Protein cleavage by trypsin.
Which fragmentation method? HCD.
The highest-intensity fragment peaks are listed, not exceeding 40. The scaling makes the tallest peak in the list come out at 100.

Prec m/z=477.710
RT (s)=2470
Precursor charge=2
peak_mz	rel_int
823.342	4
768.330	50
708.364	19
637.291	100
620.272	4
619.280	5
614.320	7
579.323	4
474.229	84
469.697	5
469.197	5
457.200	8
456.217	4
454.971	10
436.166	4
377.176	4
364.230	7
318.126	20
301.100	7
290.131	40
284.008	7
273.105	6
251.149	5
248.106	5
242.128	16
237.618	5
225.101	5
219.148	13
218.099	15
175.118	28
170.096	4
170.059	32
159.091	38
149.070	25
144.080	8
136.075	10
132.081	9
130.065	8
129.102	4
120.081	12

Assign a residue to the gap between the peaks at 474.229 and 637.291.
Observed difference: 163.062. Matching residue: tyrosine (Y). Residue mass: 163.063.

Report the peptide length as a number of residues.
Number of residues: 7.

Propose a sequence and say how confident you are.
1. WMYPSDR, near certain

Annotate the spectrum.
136.075 immonium Y
159.091 immonium W
175.118 y1
237.618 y4++
290.131 a2
318.126 b2
377.176 y3
456.217 y4-H2O
457.200 y4-NH3
469.197 prec-NH3++
469.697 prec-NH3++ isotope
474.229 y4
619.280 y5-H2O
637.291 y5
768.330 y6